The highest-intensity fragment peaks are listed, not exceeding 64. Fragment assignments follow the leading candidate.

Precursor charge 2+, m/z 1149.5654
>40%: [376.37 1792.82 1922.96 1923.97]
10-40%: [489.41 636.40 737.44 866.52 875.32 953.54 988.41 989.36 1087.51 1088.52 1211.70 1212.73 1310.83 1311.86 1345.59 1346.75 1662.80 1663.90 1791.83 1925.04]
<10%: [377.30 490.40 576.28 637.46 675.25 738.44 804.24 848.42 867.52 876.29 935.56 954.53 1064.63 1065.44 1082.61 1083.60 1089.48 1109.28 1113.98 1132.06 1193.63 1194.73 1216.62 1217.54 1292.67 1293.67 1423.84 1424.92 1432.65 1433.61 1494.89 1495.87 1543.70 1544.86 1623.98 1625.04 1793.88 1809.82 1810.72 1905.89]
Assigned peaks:
376.37 → y1
489.41 → y2
636.40 → y3
737.44 → y4
866.52 → y5
953.54 → y6
1082.61 → y7
1211.70 → y8
1310.83 → y9
1423.84 → y10
1494.89 → y11
1623.98 → y12
1922.96 → y15
576.28 → b5
675.25 → b6
804.24 → b7
875.32 → b8
988.41 → b9
1087.51 → b10
1216.62 → b11
1345.59 → b12
1432.65 → b13
1662.80 → b15
1809.82 → b16
935.56 → y6-H2O
1064.63 → y7-H2O
1193.63 → y8-H2O
1292.67 → y9-H2O
1543.70 → b14-H2O
1791.83 → b16-H2O
377.30 → y1 M+1
490.40 → y2 M+1
637.46 → y3 M+1
738.44 → y4 M+1
867.52 → y5 M+1
876.29 → b8 M+1
954.53 → y6 M+1
989.36 → b9 M+1
1065.44 → y7-H2O M+1
1083.60 → y7 M+1
1088.52 → b10 M+1
1194.73 → y8-H2O M+1
1212.73 → y8 M+1
1217.54 → b11 M+1
1311.86 → y9 M+1
1346.75 → b12 M+1
1424.92 → y10 M+1
1433.61 → b13 M+1
1495.87 → y11 M+1
1544.86 → b14-H2O M+1
1625.04 → y12 M+1
1810.72 → b16 M+1
ID: (ac)-M(ox)EGEAVEAIVEESETFIK(tmt)
Confidence in the match: firm, 99%
Competing matches: none
Error: -1.1 ppm
Bonds covered: 14 of 17
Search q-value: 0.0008
Measured neutral mass: 2297.116 Da

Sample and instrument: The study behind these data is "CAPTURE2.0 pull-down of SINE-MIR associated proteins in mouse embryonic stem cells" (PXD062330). The sample material stems from Mus musculus. The study asks which proteins associate with MIR (a SINE transposable element family) in mouse embryonic stem cells. Cell lines expressing biotinylated dCas9 with MIR-targeting sgRNAs were used for CAPTURE2.0 biotin pull-down, and the captured proteins were quantified by TMT-labelled mass spectrometry, with the conditions multiplexed in one run. Conditions of this sample: strain: embryonic stem cells; material: cells; extract: CAPTURE2.0 biotin pull-down (biotinylated dCas9 with MIR-targeting sgRNAs). Peptides were generated by digestion with trypsin. Fragmentation: CID; instrument: Orbitrap Eclipse. MS2 resolution: low (0.5 m/z tolerance).